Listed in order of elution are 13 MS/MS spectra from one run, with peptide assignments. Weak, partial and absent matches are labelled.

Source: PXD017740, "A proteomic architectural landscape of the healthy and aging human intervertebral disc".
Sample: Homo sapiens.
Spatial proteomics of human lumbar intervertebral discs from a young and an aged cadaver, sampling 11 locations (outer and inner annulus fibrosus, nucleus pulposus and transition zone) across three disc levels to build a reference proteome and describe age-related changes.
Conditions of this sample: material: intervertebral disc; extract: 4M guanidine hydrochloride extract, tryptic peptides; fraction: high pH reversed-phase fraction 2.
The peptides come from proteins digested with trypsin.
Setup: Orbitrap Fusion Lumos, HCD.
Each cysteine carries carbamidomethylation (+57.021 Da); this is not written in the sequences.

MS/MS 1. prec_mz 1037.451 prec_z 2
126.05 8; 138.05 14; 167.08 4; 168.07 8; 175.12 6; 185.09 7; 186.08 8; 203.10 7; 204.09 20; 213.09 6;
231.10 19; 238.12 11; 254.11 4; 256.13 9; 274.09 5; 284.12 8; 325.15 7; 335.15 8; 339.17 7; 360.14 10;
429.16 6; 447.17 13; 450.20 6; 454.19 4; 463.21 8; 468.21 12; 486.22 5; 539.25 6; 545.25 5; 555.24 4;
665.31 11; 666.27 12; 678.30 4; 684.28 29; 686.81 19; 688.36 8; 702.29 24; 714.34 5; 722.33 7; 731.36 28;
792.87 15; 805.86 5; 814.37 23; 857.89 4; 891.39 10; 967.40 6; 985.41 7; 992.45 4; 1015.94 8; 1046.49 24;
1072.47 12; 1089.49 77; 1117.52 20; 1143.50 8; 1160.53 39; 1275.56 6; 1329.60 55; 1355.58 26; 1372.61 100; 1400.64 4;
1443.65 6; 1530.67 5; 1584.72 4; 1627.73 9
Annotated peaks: y1 +R (175.12) | y2 +C (335.15) | y3 +Q (463.21) | y5 +PK[Carbamyl] (731.36) | y6 +C (891.39) | y7 +T (992.45) | y8 +P (1089.49) | y9 +A (1160.53) | y10 +D (1275.56) | y11 +P (1372.61) | y11²⁺ (686.81) | y12 +A (1443.65) | y12²⁺ (722.33) | y13 +S (1530.67) | y14 +P (1627.73) | y14²⁺ (814.37) | y15²⁺ +S (857.89) | b2 +TE (231.10) | b3 +E (360.14) | b4 +S (447.17) | b7 +PSA (702.29) | b10 +PDA (985.41) | y5-NH3 (714.34) | y8-NH3 (1072.47) | y9-NH3 (1143.50) | y11-NH3 (1355.58) | y11-NH3²⁺ (678.30) | y14-NH3²⁺ (805.86) | b2-H2O (213.09) | b4-H2O (429.16) | b7-H2O (684.28) | b10-H2O (967.40) | a2 (203.10) | int. SP-H2O (167.08) | int. SP (185.09) | int. PSA-H2O (238.12) | int. PSA (256.13) | int. APD (284.12) | int. PSAPD (468.21) | int. PSAPDA (539.25)
Ranking:
1. TEESPSAPDAPTCPK[Carbamyl]QCR 0.75
2. anything else 0.25
Neutral mass: 2072.887 Da

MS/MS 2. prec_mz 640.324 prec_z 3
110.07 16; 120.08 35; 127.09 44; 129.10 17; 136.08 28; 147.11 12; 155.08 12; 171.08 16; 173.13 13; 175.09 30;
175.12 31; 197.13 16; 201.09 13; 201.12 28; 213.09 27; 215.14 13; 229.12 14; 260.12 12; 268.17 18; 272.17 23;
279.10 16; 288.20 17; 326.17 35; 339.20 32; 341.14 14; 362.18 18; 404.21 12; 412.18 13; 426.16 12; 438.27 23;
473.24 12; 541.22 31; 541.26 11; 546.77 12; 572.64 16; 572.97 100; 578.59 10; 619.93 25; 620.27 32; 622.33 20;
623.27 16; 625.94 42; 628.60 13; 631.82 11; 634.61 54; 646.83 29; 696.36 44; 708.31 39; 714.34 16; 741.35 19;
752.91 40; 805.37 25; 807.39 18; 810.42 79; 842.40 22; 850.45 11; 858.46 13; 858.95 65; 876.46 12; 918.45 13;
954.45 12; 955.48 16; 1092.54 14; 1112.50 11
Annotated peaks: y1 +R (175.12) | y2 +I (288.20) | y6 (842.40) | y7 +L (955.48) | y8 +H (1092.54) | y8²⁺ (546.77) | y10²⁺ +SL (646.83) | y11²⁺ +V (696.36) | y12²⁺ +L (752.91) | y13²⁺ +N[Deamidated] (810.42) | y14²⁺ +P (858.95) | y14³⁺ (572.97) | b14-H2O²⁺ (807.39) | a2 (175.09) | int. PN[Deamidated]L (326.17) | H immonium (110.07)
Ranking:
1. AMPN[Deamidated]LVSLHLQHCQ[Deamidated]IR 0.98
Mods: deamidation on N4 and deamidation on Q14
Protein's organism: Homo sapiens
Neutral mass: 1917.950 Da

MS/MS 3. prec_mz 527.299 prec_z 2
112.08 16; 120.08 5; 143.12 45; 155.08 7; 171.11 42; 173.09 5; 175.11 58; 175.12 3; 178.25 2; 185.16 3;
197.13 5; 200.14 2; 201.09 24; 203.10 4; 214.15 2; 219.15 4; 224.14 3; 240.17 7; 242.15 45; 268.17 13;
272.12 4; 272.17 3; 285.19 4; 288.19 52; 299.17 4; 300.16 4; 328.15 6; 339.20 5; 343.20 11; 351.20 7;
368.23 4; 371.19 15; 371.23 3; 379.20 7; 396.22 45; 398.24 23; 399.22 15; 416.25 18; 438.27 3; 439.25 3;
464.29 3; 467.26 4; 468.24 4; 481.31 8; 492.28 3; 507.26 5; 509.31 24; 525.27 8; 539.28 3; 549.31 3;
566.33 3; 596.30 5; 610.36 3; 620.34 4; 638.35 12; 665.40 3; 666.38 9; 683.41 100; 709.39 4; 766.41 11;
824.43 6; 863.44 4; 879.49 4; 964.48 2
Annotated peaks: y3 +GVL (288.19) | y4 +Q (416.25) | b3 +IAG (242.15) | b6 +DAP (525.27) | b7 +L (638.35) | b8 +Q (766.41) | y4-H2O (398.24) | y4-NH3 (399.22) | b3-H2O (224.14) | b6-H2O (507.26) | b7-H2O (620.34) | a3 (214.15) | a7 (610.36) | int. LQG (299.17) | int. PLQ (339.20) | int. PLQG (396.22)
Ranking:
1. IAGDAPLQGVL 0.65
2. anything else 0.35
Neutral mass: 1052.583 Da

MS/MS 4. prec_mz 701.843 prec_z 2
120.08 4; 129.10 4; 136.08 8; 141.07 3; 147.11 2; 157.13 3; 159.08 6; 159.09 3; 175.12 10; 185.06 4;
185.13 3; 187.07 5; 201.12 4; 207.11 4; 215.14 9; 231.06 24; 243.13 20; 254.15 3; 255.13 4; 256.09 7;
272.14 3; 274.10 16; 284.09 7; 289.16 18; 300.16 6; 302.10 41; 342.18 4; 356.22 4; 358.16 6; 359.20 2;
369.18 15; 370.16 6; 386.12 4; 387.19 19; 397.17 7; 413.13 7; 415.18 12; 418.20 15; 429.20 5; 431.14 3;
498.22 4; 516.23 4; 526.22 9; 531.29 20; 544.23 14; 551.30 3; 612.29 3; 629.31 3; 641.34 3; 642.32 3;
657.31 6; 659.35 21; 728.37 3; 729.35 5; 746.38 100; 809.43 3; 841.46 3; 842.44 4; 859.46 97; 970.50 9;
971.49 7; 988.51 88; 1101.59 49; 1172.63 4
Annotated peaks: y1 +R (175.12) | y2 +N (289.16) | y3 +E (418.20) | y4 +L (531.29) | y5 +Q (659.35) | y6 +S (746.38) | y7 +L (859.46) | y8 +E (988.51) | y9 +L (1101.59) | y9²⁺ (551.30) | y10 +A (1172.63) | b2 +DN[Deamidated] (231.06) | b3 +A (302.10) | b4 +L (415.18) | b5 +E (544.23) | b6 +L (657.31) | y2-NH3 (272.14) | y5-H2O (641.34) | y5-NH3 (642.32) | y6-H2O (728.37) | y6-NH3 (729.35) | y7-H2O (841.46) | y7-NH3 (842.44) | y8-H2O (970.50) | y8-NH3 (971.49) | b3-H2O (284.09) | b4-H2O (397.17) | b5-H2O (526.22) | a3 (274.10) | a4 (387.19) | a5 (516.23) | a6 (629.31) | int. AL-CO (157.13) | int. N[Deamidated]A-CO (159.08) | int. AL (185.13) | int. N[Deamidated]A (187.07) | int. LS (201.12) | int. LE-CO (215.14) | int. LE (243.13) | int. N[Deamidated]AL (300.16) | int. LEL (356.22) | int. N[Deamidated]ALE (429.20)
Ranking:
1. DN[Deamidated]ALELSQLENR 0.98
Mods: deamidation on N2
Protein's organism: Homo sapiens
Neutral mass: 1401.671 Da

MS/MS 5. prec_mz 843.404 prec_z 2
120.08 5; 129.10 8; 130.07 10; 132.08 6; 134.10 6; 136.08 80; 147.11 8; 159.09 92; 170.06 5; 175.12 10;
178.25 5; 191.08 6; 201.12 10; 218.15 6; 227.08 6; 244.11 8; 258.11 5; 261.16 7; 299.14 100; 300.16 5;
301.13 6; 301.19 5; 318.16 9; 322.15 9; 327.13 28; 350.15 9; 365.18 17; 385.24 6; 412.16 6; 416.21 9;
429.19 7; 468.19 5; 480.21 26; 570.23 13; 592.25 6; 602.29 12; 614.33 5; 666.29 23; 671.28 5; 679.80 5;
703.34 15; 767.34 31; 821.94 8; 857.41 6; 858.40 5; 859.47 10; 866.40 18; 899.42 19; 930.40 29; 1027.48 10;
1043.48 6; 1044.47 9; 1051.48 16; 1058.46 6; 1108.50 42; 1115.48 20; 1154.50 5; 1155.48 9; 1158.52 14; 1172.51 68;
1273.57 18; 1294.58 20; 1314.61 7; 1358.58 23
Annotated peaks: y1 +R (175.12) | y4 +YYL (614.33) | y6 +DQ (857.41) | y8 +GE (1043.48) | y10 +TQ[Deamidated] (1273.57) | b3 +LAN[Deamidated] (300.16) | y9-H2O (1154.50) | y9-NH3 (1155.48) | Y immonium (136.08)
Ranking:
1. LAN[Deamidated]LTQ[Deamidated]GEDQYYLR 0.75
2. LAN[Deamidated]LTQGEDQ[Deamidated]YYLR 0.25
The doubt is over which residue is modified.
Protein's organism: Homo sapiens
Neutral mass: 1684.793 Da

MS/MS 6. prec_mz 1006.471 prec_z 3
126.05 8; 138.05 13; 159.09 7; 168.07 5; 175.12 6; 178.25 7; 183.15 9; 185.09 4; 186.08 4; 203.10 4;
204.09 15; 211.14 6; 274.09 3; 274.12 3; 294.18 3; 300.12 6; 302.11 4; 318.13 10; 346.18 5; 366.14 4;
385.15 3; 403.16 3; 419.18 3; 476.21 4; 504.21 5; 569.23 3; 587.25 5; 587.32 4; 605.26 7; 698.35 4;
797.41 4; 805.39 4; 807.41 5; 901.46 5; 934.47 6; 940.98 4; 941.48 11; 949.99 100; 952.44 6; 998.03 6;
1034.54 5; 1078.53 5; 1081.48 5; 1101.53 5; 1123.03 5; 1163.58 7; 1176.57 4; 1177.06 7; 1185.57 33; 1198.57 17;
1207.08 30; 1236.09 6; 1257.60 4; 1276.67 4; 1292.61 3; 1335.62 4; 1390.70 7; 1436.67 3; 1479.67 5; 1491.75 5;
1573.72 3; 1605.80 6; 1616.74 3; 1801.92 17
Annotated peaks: y1 +R (175.12) | y7 (952.44) | y8 +E (1081.48) | y10 +PR[Deamidated] (1335.62) | y12 +GS (1479.67) | y13 +H (1616.74) | y20²⁺ (1123.03) | y22²⁺ +PA (1207.08) | y23²⁺ +T (1257.60) | b2 +TT (203.10) | b3 +D (318.13) | b4 +W (504.21) | b5 +T (605.26) | y22-NH3²⁺ (1198.57) | b2-H2O (185.09) | b3-H2O (300.12) | b5-H2O (587.25) | a4 (476.21) | int. TDW-H2O (385.15) | int. TDW (403.16) | W immonium (159.09)
Ranking:
1. TTDWTPAGSTGQVVHGSPR[Deamidated]EGFWCLNR 0.40
2. anything else 0.60
Neutral mass: 3016.391 Da

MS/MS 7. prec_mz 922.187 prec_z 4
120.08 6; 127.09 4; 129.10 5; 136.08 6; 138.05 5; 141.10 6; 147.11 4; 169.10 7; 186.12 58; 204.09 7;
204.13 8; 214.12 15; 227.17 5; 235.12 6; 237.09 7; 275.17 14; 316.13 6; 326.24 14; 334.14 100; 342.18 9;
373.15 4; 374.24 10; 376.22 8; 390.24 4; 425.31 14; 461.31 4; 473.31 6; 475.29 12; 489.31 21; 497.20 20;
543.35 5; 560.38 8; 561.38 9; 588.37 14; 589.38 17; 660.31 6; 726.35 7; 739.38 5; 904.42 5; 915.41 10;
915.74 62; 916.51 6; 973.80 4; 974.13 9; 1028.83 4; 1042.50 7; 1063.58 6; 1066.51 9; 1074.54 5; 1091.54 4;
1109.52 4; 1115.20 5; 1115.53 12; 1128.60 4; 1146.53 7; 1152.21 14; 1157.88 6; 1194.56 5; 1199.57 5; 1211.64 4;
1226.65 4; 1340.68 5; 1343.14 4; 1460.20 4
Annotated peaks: y1 +K (147.11) | y2 +G (204.13) | y3 +A (275.17) | y4 +V (374.24) | y5 +V (473.31) | y10 (916.51) | y11 +F (1063.58) | y12 +Y (1226.65) | y13 +N (1340.68) | y14²⁺ +H (739.38) | y20²⁺ (1091.54) | y22²⁺ +TD (1199.57) | y25²⁺ +TSV (1343.14) | y27²⁺ +PH (1460.20) | y27³⁺ (973.80) | y30³⁺ +FNY (1115.20) | y31³⁺ +Q (1157.88) | b2 +NV (214.12) | b3 +Q (342.18) | y1-H2O (129.10) | a2 (186.12) | F immonium (120.08) | Y immonium (136.08) | y27³⁺ iso1 (974.13) | y30³⁺ iso1 (1115.53)
Ranking:
1. NVQFNYPHTSVTDVTQN[Deamidated]NFHNYFGGSEIVVAGK picked at isotope +1 0.80
2. anything else 0.20
Neutral mass: 3684.719 Da (M+1 peak)

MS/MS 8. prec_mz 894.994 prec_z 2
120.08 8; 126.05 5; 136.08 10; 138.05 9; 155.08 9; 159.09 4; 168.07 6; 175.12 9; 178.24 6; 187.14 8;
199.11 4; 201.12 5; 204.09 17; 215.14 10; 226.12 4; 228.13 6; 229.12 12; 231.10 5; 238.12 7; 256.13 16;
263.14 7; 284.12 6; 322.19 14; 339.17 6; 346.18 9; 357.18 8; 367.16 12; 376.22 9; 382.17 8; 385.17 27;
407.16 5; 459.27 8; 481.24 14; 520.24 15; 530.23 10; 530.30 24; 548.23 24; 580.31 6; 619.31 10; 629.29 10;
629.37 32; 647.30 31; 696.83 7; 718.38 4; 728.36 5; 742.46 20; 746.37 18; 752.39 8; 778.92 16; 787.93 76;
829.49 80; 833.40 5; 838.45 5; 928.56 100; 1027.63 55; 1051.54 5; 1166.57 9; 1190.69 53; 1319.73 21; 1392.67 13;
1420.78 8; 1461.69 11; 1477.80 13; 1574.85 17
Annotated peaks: y1 +R (175.12) | y3 +NG (346.18) | y4 +L (459.27) | y5 +A (530.30) | y6 +V (629.37) | y7 +I (742.46) | y8 +S (829.49) | y9 +V (928.56) | y10 +V (1027.63) | y11 +Y (1190.69) | y12 +E (1319.73) | y13 +T (1420.78) | y14 +G (1477.80) | y15 +P (1574.85) | y15²⁺ (787.93) | y16²⁺ +T (838.45) | b2 +LT (215.14) | y15-H2O²⁺ (778.92) | a2 (187.14) | int. PG (155.08) | int. TP (199.11) | int. SI (201.12) | int. LN (228.13) | int. TE (231.10) | int. TPG-H2O (238.12) | int. TPG (256.13) | int. YV (263.14) | int. TPGT (357.18) | int. PGTE (385.17) | int. PGTEY (548.23) | int. PGTEYV (647.30) | Y immonium (136.08)
Ranking:
1. LTPGTEYVVSIVALNGR 0.99
Mods: none
Protein's organism: Homo sapiens
Neutral mass: 1787.973 Da

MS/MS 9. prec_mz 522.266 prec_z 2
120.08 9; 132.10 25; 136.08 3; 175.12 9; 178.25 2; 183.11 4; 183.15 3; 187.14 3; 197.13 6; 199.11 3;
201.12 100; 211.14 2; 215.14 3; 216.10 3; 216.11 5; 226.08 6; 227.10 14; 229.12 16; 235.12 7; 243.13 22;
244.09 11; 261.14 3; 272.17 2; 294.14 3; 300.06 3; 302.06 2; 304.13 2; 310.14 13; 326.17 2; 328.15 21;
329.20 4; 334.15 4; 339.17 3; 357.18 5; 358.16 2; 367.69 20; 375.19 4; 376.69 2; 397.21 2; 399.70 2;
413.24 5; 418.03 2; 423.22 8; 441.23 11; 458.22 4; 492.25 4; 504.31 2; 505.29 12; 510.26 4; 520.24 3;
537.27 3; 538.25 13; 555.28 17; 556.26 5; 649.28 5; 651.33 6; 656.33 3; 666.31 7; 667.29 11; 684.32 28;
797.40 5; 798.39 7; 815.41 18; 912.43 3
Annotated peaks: y1 +L (132.10) | y2 +E (261.14) | y3 +N (375.19) | y7 (815.41) | b2 +DL (229.12) | b3 +P (326.17) | b5 +ET (556.26) | b8 +LNE (912.43) | y2-H2O (243.13) | y3-H2O (357.18) | y3-NH3 (358.16) | y7-H2O (797.40) | y7-NH3 (798.39) | b5-H2O (538.25) | b6-H2O (651.33) | a2 (201.12) | int. LP-CO (183.15) | int. TL-CO (187.14) | int. TL-H2O (197.13) | int. PE-CO (199.11) | int. LP (211.14) | int. TL (215.14) | int. NE-CO (216.10) | int. NE-H2O (226.08) | int. PE (227.10) | int. NE (244.09) | int. PET-H2O (310.14) | int. PET (328.15) | int. LPET (441.23) | int. ETLN (458.22) | int. PETLN (555.28) | int. PETLNE (684.32)
Ranking:
1. DLPETLNEL 0.99
Mods: none
Protein's organism: Homo sapiens
Neutral mass: 1042.517 Da

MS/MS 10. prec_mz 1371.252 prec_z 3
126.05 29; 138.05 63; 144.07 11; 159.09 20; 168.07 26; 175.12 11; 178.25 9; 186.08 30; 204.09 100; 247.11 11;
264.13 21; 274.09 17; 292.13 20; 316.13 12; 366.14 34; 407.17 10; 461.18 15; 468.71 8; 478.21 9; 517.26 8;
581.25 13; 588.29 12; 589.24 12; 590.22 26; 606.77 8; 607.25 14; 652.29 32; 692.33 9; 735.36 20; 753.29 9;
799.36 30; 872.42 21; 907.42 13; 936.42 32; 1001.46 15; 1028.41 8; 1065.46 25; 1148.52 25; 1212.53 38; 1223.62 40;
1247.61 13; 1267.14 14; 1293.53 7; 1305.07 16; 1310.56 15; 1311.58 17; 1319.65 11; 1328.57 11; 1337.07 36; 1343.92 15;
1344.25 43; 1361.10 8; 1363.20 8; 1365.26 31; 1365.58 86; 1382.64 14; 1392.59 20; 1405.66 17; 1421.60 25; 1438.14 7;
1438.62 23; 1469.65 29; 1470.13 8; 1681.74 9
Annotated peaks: y1 +R (175.12) | y4 +MM[Oxidation]Q (581.25) | y5 +A (652.29) | y6 +F (799.36) | y7 +H (936.42) | y7²⁺ (468.71) | y8 +E (1065.46) | y9 +F (1212.53) | y9²⁺ (606.77) | y10 +V (1311.58) | y11 +A (1382.64) | y16²⁺ (907.42) | y23²⁺ (1337.07) | b2 +QY (292.13) | b3 +W (478.21) | b4 +E (607.25) | b9 (1310.56) | b10 +Q (1438.62) | y4-CH4SO (517.26) | y5-CH4SO (588.29) | y6-CH4SO (735.36) | y7-CH4SO (872.42) | y8-CH4SO (1001.46) | y9-CH4SO (1148.52) | y10-CH4SO (1247.61) | y12-CH4SO (1405.66) | y23-CH4SO²⁺ (1305.07) | y23-NH3²⁺ (1328.57) | y24-NH3²⁺ (1392.59) | b3-NH3 (461.18) | b4-H2O (589.24) | b4-NH3 (590.22) | b5-NH3 (753.29) | b7-NH3 (1028.41) | b9-NH3 (1293.53) | b10-NH3 (1421.60) | a2 (264.13) | int. WE (316.13) | W immonium (159.09)
Ranking:
1. QYWEYQFQHQPSQEECEGSSLSAVFEHFAMM[Oxidation]QR picked at isotope +1 0.90
Mods: oxidation on M31
Protein's organism: Homo sapiens
Neutral mass: 4110.734 Da (M+1 peak)

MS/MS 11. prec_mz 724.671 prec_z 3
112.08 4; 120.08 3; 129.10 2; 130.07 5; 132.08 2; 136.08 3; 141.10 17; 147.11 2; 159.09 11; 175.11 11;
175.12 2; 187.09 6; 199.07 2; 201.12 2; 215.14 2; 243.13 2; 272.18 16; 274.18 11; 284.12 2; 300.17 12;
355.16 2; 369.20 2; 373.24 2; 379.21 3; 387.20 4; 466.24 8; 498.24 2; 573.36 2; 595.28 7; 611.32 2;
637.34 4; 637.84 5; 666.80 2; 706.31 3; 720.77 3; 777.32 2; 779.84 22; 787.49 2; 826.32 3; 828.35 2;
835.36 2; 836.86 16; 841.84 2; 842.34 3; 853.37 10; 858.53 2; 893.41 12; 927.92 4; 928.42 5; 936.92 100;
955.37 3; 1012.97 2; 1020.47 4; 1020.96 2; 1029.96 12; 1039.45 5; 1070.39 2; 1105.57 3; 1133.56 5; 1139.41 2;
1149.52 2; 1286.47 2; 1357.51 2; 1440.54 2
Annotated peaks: y1 +R (175.12) | y3 +GF (379.21) | y4 +S (466.24) | y5 +E (595.28) | y7 +EE (853.37) | y8 +W (1039.45) | y13²⁺ (779.84) | y14²⁺ +N (836.86) | y15²⁺ +L (893.41) | y16²⁺ +S (936.92) | y17²⁺ +W (1029.96) | b2 +LW (300.17) | b3 +S (387.20) | b9 (1020.47) | b10 +L (1133.56) | y6-H2O (706.31) | y7-H2O (835.36) | y14-NH3²⁺ (828.35) | y16-H2O²⁺ (927.92) | y16-NH3²⁺ (928.42) | y17-H2O²⁺ (1020.96) | a2 (272.18) | a10 (1105.57) | int. SL (201.12) | F immonium (120.08) | W immonium (159.09)
Ranking:
1. LWSLNPETGLWEEESGFR and a sodium ion in place of a proton (+21.982 Da), position not fixed by the fragments 0.90
Protein's organism: Homo sapiens
Neutral mass: 2170.991 Da

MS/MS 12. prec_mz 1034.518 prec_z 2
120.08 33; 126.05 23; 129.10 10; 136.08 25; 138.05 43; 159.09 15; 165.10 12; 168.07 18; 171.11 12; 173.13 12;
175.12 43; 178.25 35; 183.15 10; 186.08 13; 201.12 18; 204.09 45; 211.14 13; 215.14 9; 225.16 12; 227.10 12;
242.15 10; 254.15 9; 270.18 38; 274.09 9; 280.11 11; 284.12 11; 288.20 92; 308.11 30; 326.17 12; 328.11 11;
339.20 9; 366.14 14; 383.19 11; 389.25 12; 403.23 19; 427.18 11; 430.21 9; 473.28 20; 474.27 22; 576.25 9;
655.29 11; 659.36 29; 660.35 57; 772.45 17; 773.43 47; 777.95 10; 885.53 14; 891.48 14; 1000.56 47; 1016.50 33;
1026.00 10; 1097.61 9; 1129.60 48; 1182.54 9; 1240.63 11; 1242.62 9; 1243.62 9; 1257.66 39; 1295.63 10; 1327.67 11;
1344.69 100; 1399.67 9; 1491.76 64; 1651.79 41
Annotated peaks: y1 +R (175.12) | y2 +L (288.20) | y3 +N[Deamidated] (403.23) | y4 +A (474.27) | y5 +W (660.35) | y6 +I (773.43) | y8 +NI (1000.56) | y9 +E (1129.60) | y10 +Q (1257.66) | y11 +S (1344.69) | y12 +F (1491.76) | y13 +C (1651.79) | b2 +LG (171.11) | b3 +V (270.18) | y10-NH3 (1240.63) | y11-NH3 (1327.67) | parent-NH3²⁺ (1026.00) | int. FC-CO (280.11) | int. FC (308.11) | F immonium (120.08) | W immonium (159.09)
Ranking:
1. LGVFCFSQENIIWAN[Deamidated]LR 0.98
Mods: deamidation on N15
Protein's organism: Homo sapiens
Neutral mass: 2067.021 Da

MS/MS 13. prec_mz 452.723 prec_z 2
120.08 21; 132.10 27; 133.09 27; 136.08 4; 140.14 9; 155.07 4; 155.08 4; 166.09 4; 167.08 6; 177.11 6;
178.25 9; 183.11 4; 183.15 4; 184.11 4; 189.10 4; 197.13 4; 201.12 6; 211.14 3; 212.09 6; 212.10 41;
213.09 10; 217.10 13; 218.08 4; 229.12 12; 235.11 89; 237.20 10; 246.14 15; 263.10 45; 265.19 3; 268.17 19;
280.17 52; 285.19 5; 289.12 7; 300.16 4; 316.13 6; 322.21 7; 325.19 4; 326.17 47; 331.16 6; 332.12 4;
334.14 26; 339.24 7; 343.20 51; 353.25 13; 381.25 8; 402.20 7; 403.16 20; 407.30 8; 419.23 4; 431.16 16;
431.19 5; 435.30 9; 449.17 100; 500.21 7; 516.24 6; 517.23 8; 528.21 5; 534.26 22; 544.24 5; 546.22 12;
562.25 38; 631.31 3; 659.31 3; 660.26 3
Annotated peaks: y1 +L (132.10) | y2 +N (246.14) | y3 +P (343.20) | b2 +DF (263.10) | b3 +A (334.14) | b4 +D (449.17) | b5 +I (562.25) | b6 +P (659.31) | y2-NH3 (229.12) | y3-H2O (325.19) | y3-NH3 (326.17) | b3-H2O (316.13) | b4-H2O (431.16) | b5-H2O (544.24) | a2 (235.11) | a5 (534.26) | a6 (631.31) | int. IP-CO (183.15) | int. PN-CO (184.11) | int. IP (211.14) | int. PN (212.10) | int. ADI (300.16) | F immonium (120.08)
Ranking:
1. DFADIPNL 0.99
Mods: none
Protein's organism: Homo sapiens
Neutral mass: 903.431 Da